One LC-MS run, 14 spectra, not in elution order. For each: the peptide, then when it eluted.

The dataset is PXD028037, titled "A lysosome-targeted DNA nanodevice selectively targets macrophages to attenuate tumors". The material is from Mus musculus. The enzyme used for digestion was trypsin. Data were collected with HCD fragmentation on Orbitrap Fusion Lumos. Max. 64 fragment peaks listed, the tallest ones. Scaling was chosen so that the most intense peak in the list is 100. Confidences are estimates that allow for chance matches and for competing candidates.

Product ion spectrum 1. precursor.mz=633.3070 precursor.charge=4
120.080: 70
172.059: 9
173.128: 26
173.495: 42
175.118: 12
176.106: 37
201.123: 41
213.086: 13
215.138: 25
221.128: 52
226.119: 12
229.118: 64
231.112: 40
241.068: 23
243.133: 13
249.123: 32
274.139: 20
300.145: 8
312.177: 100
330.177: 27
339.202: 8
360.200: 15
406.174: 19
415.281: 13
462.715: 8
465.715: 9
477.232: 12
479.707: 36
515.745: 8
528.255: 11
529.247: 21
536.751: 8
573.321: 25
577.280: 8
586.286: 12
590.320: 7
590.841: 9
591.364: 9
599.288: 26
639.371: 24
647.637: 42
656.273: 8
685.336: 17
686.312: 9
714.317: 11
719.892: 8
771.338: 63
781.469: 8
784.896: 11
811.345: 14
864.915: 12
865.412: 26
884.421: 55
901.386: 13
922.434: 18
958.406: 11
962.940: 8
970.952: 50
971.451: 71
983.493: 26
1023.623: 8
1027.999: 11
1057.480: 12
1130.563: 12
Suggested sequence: FTVELPDC(cam)SLTHFVLGDATDHR
Confidence: 0.99
Competing matches: none
Matched peaks:
| m/z | ion |
|---|---|
| 312.177 | y_2 |
| 971.451 | y_17^2+ isotope |
| 120.080 | imm. F |
| 229.118 | internal-VE |
| 771.338 | y_7 |
| 884.421 | y_8 |
| 221.128 | a_2 |
| 970.952 | y_17^2+ |
| 647.637 | y_17^3+ |
| 201.123 | internal-TV |
| 231.112 | b_2-H2O |
| 249.123 | b_2 |
| 330.177 | b_3-H2O |
| 173.128 | internal-TV-CO |
| 983.493 | y_9 |
| 599.288 | y_5 |
| 215.138 | internal-LT |
| 922.434 | y_16^2+ |
| 685.336 | y_18^3+ |
| 243.133 | internal-EL |
| 213.086 | internal-PD |
| 864.915 | y_15^2+ |
| 175.118 | y_1 |
| 1130.563 | y_10 |
| 477.232 | b_4 |
| 714.317 | y_6 |
| 528.255 | y_4 |
| 784.896 | y_14^2+ |
| 300.145 | y_5^2+ |
| 590.320 | b_5 |
Retention time: 157.3 min

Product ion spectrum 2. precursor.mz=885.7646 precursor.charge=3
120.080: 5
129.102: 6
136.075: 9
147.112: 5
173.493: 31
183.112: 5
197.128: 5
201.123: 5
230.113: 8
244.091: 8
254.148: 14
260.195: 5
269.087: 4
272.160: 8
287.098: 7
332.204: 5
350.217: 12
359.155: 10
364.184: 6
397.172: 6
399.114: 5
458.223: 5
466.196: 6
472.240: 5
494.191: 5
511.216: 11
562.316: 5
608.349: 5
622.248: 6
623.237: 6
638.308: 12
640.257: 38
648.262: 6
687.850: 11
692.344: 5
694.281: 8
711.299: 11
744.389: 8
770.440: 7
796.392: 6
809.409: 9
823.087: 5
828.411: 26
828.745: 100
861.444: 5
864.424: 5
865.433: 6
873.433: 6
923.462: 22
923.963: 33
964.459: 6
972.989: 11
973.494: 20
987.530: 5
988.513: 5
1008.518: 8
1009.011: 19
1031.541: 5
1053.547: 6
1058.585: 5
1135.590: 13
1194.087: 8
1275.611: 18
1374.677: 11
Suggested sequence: (pyro)-QLGDNEAVTQEIVGC(cam)AHLENYALK
Confidence: 0.99
Competing matches: none
Matched peaks:
| m/z | ion |
|---|---|
| 640.257 | b_6 |
| 923.963 | y_16^2+ isotope |
| 923.462 | y_16^2+ |
| 973.494 | y_17^2+ isotope |
| 1009.011 | y_18^2+ isotope |
| 1275.611 | y_11 |
| 254.148 | a_3 |
| 638.308 | y_11^2+ |
| 687.850 | y_12^2+ |
| 711.299 | b_7 |
| 972.989 | y_17^2+ |
| 511.216 | b_5 |
| 1374.677 | y_12 |
| 359.155 | internal-TQE |
| 136.075 | imm. Y |
| 1008.518 | y_18^2+ |
| 694.281 | b_7-NH3 |
| 744.389 | y_13^2+ |
| 272.160 | internal-AVT |
| 287.098 | internal-GDN |
| 622.248 | b_6-H2O |
| 129.102 | y_1-H2O |
| 623.237 | b_6-NH3 |
| 397.172 | b_4 |
| 987.530 | y_8 |
| 147.112 | y_1 |
| 864.424 | y_15-NH3^2+ |
| 260.195 | y_2 |
| 472.240 | internal-TQEI |
| 197.128 | a_2 |
| 494.191 | b_5-NH3 |
| 608.349 | y_5 |
| 458.223 | internal-VTQE |
Retention time: 155.0 min

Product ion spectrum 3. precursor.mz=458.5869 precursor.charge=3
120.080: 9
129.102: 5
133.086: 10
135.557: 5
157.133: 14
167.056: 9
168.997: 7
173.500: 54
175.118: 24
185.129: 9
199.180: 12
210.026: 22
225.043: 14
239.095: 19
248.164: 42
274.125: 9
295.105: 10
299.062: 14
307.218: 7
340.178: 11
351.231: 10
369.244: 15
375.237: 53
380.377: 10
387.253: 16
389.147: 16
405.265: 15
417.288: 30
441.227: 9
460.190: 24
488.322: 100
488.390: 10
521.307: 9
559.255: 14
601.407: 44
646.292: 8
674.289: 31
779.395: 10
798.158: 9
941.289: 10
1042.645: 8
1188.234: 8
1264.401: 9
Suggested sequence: LC(cam)DAVDVLLSLR
Confidence: 0.99
Competing matches: none
Matched peaks:
| m/z | ion |
|---|---|
| 488.322 | y_4 |
| 375.237 | y_3 |
| 601.407 | y_5 |
| 674.289 | b_6 |
| 460.190 | b_4 |
| 175.118 | y_1 |
| 389.147 | b_3 |
| 559.255 | b_5 |
| 274.125 | b_2 |
| 646.292 | a_6 |
Retention time: 169.6 min

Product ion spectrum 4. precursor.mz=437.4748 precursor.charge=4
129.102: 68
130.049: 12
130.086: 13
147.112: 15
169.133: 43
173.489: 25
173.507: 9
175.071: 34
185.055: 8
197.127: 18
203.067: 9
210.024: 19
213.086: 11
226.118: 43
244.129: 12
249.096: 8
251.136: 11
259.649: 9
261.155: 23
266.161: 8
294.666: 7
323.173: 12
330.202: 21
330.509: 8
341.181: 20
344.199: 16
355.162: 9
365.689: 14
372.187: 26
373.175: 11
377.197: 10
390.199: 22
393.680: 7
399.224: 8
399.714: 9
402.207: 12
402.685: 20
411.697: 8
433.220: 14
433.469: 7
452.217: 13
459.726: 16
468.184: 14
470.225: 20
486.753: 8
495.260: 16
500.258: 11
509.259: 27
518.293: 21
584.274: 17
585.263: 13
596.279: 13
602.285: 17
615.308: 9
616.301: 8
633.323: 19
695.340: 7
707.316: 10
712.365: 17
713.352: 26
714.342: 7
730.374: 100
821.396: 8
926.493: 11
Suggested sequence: DSQHKPQPVPDKENK
Confidence: 0.99
Competing matches: none
Matched peaks:
| m/z | ion |
|---|---|
| 730.374 | y_6 |
| 129.102 | y_1-H2O |
| 226.118 | internal-PQ |
| 169.133 | internal-PV-CO |
| 175.071 | a_2 |
| 509.259 | b_9^2+ |
| 372.187 | b_10^3+ |
| 713.352 | y_6-NH3 |
| 261.155 | y_2 |
| 390.199 | y_3 |
| 518.293 | y_4 |
| 402.685 | b_7-NH3^2+ |
| 470.225 | internal-PDKE |
| 341.181 | internal-PDK |
| 633.323 | y_5 |
| 197.127 | internal-PV |
| 712.365 | y_6-H2O |
| 459.726 | b_8^2+ |
| 147.112 | y_1 |
| 468.184 | b_4 |
| 433.220 | precursor-NH3^4+ |
| 365.689 | y_6^2+ |
| 596.279 | b_5 |
| 130.086 | y_1-NH3 |
| 244.129 | y_6^3+ |
| 323.173 | internal-PQP |
| 500.258 | b_9-H2O^2+ |
| 926.493 | y_8 |
| 251.136 | y_4-NH3^2+ |
| 213.086 | internal-PD |
| 373.175 | y_3-NH3 |
| 615.308 | b_11^2+ |
| 203.067 | b_2 |
| 259.649 | y_4^2+ |
| 185.055 | b_2-H2O |
| 266.161 | internal-HK |
| 616.301 | y_5-NH3 |
| 821.396 | b_7 |
| 433.469 | precursor-NH3^4+ isotope |
Retention time: 16.3 min

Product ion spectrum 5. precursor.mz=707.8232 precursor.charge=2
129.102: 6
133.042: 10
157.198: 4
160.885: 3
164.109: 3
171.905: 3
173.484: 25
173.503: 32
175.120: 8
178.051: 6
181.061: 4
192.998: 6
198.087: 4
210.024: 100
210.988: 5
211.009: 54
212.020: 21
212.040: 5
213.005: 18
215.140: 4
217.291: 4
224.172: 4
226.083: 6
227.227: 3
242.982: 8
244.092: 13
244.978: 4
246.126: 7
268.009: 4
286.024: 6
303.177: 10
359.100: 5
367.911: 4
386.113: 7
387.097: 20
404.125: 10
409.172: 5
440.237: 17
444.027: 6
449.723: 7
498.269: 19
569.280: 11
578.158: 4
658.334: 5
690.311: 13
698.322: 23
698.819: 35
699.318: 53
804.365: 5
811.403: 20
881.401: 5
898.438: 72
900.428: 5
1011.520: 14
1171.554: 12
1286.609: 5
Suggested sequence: QDC(cam)ISLEEHQR
Confidence: 0.99
Competing matches: none
Matched peaks:
| m/z | ion |
|---|---|
| 898.438 | y_7 |
| 699.318 | precursor-NH3^2+ |
| 698.819 | precursor-H2O^2+ |
| 698.322 | y_5 |
| 387.097 | b_3-NH3 |
| 811.403 | y_6 |
| 440.237 | y_3 |
| 1011.520 | y_8 |
| 244.092 | b_2 |
| 1171.554 | y_9 |
| 569.280 | y_4 |
| 303.177 | y_2 |
| 404.125 | b_3 |
| 133.042 | imm. C(cam) |
| 175.120 | y_1 |
| 386.113 | b_3-H2O |
| 449.723 | y_7^2+ |
| 226.083 | b_2-H2O |
Retention time: 39.6 min

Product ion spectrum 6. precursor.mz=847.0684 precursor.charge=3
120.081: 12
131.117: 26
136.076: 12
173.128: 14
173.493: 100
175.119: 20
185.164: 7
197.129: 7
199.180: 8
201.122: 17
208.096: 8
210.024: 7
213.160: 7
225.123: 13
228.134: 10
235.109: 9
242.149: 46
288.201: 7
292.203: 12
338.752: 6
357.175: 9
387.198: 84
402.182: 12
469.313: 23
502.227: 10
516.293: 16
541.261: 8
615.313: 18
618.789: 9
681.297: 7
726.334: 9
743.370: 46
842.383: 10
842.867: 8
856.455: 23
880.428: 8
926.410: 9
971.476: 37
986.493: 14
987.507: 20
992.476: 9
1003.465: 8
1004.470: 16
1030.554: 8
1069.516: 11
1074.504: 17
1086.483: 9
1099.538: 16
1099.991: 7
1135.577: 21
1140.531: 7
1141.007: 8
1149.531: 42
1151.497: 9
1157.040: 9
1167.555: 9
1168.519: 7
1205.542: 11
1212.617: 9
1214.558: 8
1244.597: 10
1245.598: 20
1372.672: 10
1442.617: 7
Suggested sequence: LQC(cam)SLDAHEIC(cam)LQDIQLDPDR
Confidence: 0.99
Competing matches: none
Matched peaks:
| m/z | ion |
|---|---|
| 387.198 | y_3 |
| 242.149 | b_2 |
| 743.370 | y_6 |
| 1149.531 | y_19^2+ |
| 971.476 | y_8 |
| 856.455 | y_7 |
| 175.119 | y_1 |
| 615.313 | y_5 |
| 201.122 | internal-SL |
| 1099.538 | y_9 |
| 173.128 | internal-SL-CO |
| 225.123 | b_2-NH3 |
| 402.182 | b_3 |
| 1069.516 | y_18^2+ |
| 502.227 | y_4 |
| 842.383 | b_14^2+ |
| 1372.672 | y_11 |
| 726.334 | y_6-NH3 |
| 1167.555 | b_10 |
| 1212.617 | y_10 |
| 357.175 | internal-LQD |
| 1141.007 | y_19-NH3^2+ |
| 541.261 | y_9-H2O^2+ |
| 1140.531 | y_19-H2O^2+ |
Retention time: 130.4 min

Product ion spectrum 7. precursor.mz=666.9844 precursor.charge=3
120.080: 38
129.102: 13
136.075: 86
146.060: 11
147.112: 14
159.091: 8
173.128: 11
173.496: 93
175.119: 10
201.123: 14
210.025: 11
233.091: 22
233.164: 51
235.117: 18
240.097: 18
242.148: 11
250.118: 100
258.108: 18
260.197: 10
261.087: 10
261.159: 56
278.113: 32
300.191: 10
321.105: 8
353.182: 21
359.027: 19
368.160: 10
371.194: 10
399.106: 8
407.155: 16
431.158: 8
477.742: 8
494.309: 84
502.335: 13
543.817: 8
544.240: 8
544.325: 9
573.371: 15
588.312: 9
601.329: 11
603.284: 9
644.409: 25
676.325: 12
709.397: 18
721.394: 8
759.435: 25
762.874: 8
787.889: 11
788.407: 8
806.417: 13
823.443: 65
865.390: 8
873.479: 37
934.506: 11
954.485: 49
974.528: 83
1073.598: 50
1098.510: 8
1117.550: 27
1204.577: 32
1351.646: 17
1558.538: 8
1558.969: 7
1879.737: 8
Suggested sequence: NYEQLFSYMNSQPHLK
Confidence: 0.99
Competing matches: none
Matched peaks:
| m/z | ion |
|---|---|
| 250.118 | a_2 |
| 136.075 | imm. Y |
| 494.309 | y_4 |
| 823.443 | y_7 |
| 261.159 | internal-LF |
| 233.164 | internal-LF-CO |
| 954.485 | y_8 |
| 120.080 | imm. F |
| 278.113 | b_2 |
| 1204.577 | y_10 |
| 1117.550 | y_9 |
| 353.182 | internal-EQL-H2O |
| 235.117 | internal-PH |
| 240.097 | internal-EQ-H2O |
| 258.108 | internal-EQ |
| 709.397 | y_6 |
| 1351.646 | y_11 |
| 407.155 | b_3 |
| 147.112 | y_1 |
| 806.417 | y_7-NH3 |
| 129.102 | y_1-H2O |
| 676.325 | y_11^2+ |
| 242.148 | internal-QL |
| 787.889 | y_13-H2O^2+ |
| 260.197 | y_2 |
| 371.194 | internal-EQL |
| 261.087 | b_2-NH3 |
| 477.742 | y_8^2+ |
Retention time: 126.3 min

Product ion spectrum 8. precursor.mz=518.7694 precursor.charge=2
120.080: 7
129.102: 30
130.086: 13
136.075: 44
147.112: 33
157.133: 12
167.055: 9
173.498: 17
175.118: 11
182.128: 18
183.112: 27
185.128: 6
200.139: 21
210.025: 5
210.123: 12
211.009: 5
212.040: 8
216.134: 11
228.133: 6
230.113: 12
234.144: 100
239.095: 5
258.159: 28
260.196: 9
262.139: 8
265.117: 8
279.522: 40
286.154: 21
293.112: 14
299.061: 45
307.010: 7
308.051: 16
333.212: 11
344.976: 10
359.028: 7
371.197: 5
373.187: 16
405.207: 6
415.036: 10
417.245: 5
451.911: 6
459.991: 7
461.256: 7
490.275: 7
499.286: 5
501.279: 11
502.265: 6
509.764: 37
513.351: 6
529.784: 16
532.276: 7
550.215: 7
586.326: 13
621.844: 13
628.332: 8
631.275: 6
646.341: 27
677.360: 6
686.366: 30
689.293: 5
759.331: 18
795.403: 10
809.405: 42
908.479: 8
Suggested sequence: QVYEEQIK
Confidence: 0.99
Competing matches: none
Matched peaks:
| m/z | ion |
|---|---|
| 136.075 | imm. Y |
| 809.405 | y_6 |
| 509.764 | precursor-H2O^2+ |
| 147.112 | y_1 |
| 129.102 | y_1-H2O |
| 646.341 | y_5 |
| 200.139 | a_2 |
| 759.331 | b_6-H2O |
| 373.187 | b_3-H2O |
| 130.086 | y_1-NH3 |
| 210.123 | b_2-H2O |
| 260.196 | y_2 |
| 628.332 | y_5-H2O |
| 908.479 | y_7 |
| 550.215 | internal-YEEQ |
| 228.133 | b_2 |
| 631.275 | b_5-H2O |
| 405.207 | y_6^2+ |
| 499.286 | y_4-H2O |
Retention time: 40.3 min

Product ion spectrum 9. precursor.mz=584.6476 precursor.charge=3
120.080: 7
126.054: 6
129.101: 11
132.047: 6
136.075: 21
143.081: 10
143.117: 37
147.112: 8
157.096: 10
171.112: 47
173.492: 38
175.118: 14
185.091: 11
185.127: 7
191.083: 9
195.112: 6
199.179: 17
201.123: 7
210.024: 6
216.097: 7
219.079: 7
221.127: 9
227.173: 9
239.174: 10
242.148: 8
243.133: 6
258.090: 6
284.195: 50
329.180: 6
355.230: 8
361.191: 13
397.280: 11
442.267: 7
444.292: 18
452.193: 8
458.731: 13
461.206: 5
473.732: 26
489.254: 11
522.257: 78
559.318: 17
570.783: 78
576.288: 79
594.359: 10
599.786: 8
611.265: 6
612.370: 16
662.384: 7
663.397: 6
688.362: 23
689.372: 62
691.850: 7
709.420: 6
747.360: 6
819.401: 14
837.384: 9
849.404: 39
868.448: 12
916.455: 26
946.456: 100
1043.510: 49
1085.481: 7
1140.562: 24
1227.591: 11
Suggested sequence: AVLLQSPPPC(cam)ISQWR
Confidence: 0.99
Competing matches: none
Matched peaks:
| m/z | ion |
|---|---|
| 946.456 | y_7 |
| 576.288 | y_4 |
| 570.783 | y_9^2+ |
| 522.257 | y_8^2+ |
| 689.372 | y_5 |
| 284.195 | b_3 |
| 1043.510 | y_8 |
| 171.112 | b_2 |
| 849.404 | y_6 |
| 143.117 | a_2 |
| 473.732 | y_7^2+ |
| 1140.562 | y_9 |
| 199.179 | internal-LL-CO |
| 612.370 | b_6 |
| 175.118 | y_1 |
| 185.091 | internal-SP |
| 1227.591 | y_10 |
| 397.280 | b_4 |
| 489.254 | y_3 |
| 594.359 | b_6-H2O |
| 157.096 | internal-SP-CO |
| 227.173 | internal-LL |
| 242.148 | internal-LQ |
| 452.193 | internal-PPPC(cam) |
| 216.097 | internal-QS |
| 442.267 | internal-LLQS |
| 201.123 | internal-IS |
| 195.112 | internal-PP |
| 258.090 | internal-PC(cam) |
| 329.180 | internal-LQS |
| 709.420 | b_7 |
Retention time: 131.5 min

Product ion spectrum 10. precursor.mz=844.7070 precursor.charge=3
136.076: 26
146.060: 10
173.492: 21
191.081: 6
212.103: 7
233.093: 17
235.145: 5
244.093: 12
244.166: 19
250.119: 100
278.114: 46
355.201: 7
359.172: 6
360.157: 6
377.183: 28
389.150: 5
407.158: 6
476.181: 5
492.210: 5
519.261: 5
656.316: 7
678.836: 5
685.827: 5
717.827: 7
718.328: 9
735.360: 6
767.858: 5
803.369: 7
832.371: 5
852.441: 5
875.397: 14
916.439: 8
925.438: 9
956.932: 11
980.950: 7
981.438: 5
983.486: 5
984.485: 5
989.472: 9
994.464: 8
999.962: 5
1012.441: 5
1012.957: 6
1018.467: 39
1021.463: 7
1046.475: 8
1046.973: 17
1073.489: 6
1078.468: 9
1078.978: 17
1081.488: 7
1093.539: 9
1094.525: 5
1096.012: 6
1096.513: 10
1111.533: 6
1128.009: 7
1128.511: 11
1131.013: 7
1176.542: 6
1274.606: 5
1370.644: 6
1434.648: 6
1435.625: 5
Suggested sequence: NYVDQYSEVC(cam)VQMLM(ox)HM(ox)QPK
Confidence: 0.95
Competing matches: none
Matched peaks:
| m/z | ion |
|---|---|
| 250.119 | a_2 |
| 278.114 | b_2 |
| 377.183 | b_3 |
| 136.076 | imm. Y |
| 244.166 | y_2 |
| 1046.973 | y_17-CH4SO^2+ isotope |
| 1078.978 | y_17^2+ isotope |
| 875.397 | y_14^2+ |
| 244.093 | internal-DQ |
| 1128.511 | y_18^2+ isotope |
| 956.932 | y_15^2+ |
| 1096.513 | y_18-CH4SO^2+ isotope |
| 1078.468 | y_17^2+ |
| 718.328 | y_11^2+ isotope |
| 916.439 | y_7 |
| 1046.475 | y_17-CH4SO^2+ |
| 656.316 | y_5 |
| 717.827 | y_11^2+ |
| 355.201 | y_3-NH3 |
| 1128.009 | y_18^2+ |
| 1370.644 | y_11-CH4SO |
| 407.158 | internal-DQY |
| 359.172 | b_3-H2O |
| 1434.648 | y_11 |
| 1096.012 | y_18-CH4SO^2+ |
| 360.157 | b_3-NH3 |
| 1012.441 | y_16-NH3^2+ |
| 685.827 | y_11-CH4SO^2+ |
| 389.150 | internal-EVC(cam) |
| 984.485 | y_8-CH4SO isotope |
| 519.261 | y_4 |
| 852.441 | y_7-CH4SO |
| 983.486 | y_8-CH4SO |
| 476.181 | internal-SEVC(cam) |
| 1274.606 | y_10 |
| 492.210 | b_4 |
Retention time: 113.9 min

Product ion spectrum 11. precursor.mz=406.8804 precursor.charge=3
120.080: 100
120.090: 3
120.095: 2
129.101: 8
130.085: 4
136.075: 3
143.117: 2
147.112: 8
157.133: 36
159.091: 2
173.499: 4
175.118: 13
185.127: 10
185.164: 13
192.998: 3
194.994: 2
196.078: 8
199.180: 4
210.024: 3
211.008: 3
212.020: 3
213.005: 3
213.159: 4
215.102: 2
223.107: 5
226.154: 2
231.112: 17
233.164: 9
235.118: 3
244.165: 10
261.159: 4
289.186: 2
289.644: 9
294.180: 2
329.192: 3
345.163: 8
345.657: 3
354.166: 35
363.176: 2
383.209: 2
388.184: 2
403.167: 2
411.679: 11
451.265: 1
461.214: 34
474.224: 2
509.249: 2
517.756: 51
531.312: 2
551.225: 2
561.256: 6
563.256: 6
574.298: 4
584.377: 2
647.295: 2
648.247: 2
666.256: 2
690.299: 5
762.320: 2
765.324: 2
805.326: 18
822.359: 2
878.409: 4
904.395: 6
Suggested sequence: ALIVDESC(cam)RR
Confidence: 0.99
Competing matches: none
Matched peaks:
| m/z | ion |
|---|---|
| 517.756 | y_8^2+ |
| 157.133 | a_2 |
| 354.166 | y_5^2+ |
| 461.214 | y_7^2+ |
| 805.326 | y_6-NH3 |
| 175.118 | y_1 |
| 185.164 | internal-IV-CO |
| 411.679 | y_6^2+ |
| 185.127 | b_2 |
| 289.644 | y_4^2+ |
| 345.163 | y_5-H2O^2+ |
| 904.395 | y_7-NH3 |
| 561.256 | y_4-NH3 |
| 690.299 | y_5-NH3 |
| 574.298 | y_9^2+ |
| 213.159 | internal-IV |
| 822.359 | y_6 |
| 215.102 | internal-VD |
| 403.167 | y_6-NH3^2+ |
| 474.224 | y_3-NH3 |
Retention time: 43.1 min

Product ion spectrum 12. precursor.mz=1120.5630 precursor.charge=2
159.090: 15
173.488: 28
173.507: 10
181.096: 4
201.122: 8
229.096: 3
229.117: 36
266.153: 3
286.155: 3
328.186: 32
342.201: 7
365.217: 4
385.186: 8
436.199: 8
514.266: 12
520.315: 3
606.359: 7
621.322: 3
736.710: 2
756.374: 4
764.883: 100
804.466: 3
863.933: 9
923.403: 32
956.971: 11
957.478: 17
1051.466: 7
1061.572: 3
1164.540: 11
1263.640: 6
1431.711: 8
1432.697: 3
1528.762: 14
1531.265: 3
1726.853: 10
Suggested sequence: DLVWPTPPAVLQPFQDTC(cam)R
Confidence: 0.99
Competing matches: none
Matched peaks:
| m/z | ion |
|---|---|
| 764.883 | y_13^2+ |
| 229.117 | b_2 |
| 328.186 | b_3 |
| 923.403 | y_7 |
| 957.478 | y_16^2+ isotope |
| 159.090 | imm. W |
| 1528.762 | y_13 |
| 514.266 | b_4 |
| 956.971 | y_16^2+ |
| 1164.540 | y_9 |
| 1726.853 | y_15 |
| 863.933 | y_15^2+ |
| 385.186 | internal-WPT |
| 436.199 | y_3 |
| 201.122 | a_2 |
| 1431.711 | y_12 |
| 606.359 | internal-PPAVLQ |
| 1051.466 | y_8 |
| 365.217 | internal-PPAV |
| 756.374 | y_13-NH3^2+ |
| 286.155 | internal-VW |
Retention time: 175.3 min

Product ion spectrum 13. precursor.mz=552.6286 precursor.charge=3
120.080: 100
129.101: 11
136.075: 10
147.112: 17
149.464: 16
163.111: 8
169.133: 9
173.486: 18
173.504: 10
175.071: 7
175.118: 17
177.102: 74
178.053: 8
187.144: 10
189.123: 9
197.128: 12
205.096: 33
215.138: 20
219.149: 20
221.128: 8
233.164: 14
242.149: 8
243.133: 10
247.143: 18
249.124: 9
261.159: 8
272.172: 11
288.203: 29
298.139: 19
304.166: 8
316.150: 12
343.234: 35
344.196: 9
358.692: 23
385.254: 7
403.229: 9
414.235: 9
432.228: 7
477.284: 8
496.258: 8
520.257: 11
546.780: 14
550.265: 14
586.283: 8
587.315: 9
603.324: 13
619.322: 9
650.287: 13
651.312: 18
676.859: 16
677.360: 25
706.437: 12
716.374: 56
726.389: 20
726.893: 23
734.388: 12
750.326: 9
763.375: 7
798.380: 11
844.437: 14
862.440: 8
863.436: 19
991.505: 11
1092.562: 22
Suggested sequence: GFVFITFKEEDPVK
Confidence: 0.99
Competing matches: none
Matched peaks:
| m/z | ion |
|---|---|
| 120.080 | imm. F |
| 177.102 | a_2 |
| 343.234 | y_3 |
| 205.096 | b_2 |
| 677.360 | y_11^2+ isotope |
| 726.893 | y_12^2+ isotope |
| 1092.562 | y_9 |
| 726.389 | y_12^2+ |
| 147.112 | y_1 |
| 676.859 | y_11^2+ |
| 844.437 | y_7 |
| 546.780 | y_9^2+ |
| 603.324 | y_10^2+ |
| 129.101 | y_1-H2O |
| 991.505 | y_8 |
| 304.166 | b_3 |
| 496.258 | y_8^2+ |
Retention time: 133.8 min

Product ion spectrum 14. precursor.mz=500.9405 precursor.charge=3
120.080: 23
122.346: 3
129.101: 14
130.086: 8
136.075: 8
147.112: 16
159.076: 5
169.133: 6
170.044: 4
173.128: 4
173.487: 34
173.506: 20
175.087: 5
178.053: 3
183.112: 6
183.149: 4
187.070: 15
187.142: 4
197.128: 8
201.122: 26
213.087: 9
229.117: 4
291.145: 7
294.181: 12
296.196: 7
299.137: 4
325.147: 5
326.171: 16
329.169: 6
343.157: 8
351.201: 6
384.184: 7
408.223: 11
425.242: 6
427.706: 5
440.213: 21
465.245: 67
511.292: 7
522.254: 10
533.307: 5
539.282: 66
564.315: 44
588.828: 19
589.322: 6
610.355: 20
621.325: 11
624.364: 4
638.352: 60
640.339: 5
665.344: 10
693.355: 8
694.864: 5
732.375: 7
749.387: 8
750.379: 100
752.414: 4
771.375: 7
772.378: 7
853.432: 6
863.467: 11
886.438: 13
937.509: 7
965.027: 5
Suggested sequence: VPVENVLGEVGGGFK
Confidence: 0.99
Competing matches: none
Matched peaks:
| m/z | ion |
|---|---|
| 750.379 | y_8 |
| 465.245 | y_5 |
| 539.282 | b_5 |
| 638.352 | b_6 |
| 564.315 | y_6 |
| 201.122 | internal-VE-CO |
| 120.080 | imm. F |
| 440.213 | internal-PVEN |
| 610.355 | a_6 |
| 326.171 | internal-PVE |
| 147.112 | y_1 |
| 187.070 | internal-GE |
| 129.101 | y_1-H2O |
| 294.181 | y_2 |
| 621.325 | b_6-NH3 |
| 408.223 | y_4 |
| 863.467 | y_9 |
| 522.254 | b_5-NH3 |
| 197.128 | b_2 |
| 130.086 | y_1-NH3 |
| 693.355 | y_7 |
| 937.509 | b_9 |
| 732.375 | y_8-H2O |
| 296.196 | b_3 |
| 351.201 | y_3 |
| 425.242 | b_4 |
| 169.133 | a_2 |
| 159.076 | internal-GE-CO |
| 229.117 | internal-VE |
Retention time: 133.0 min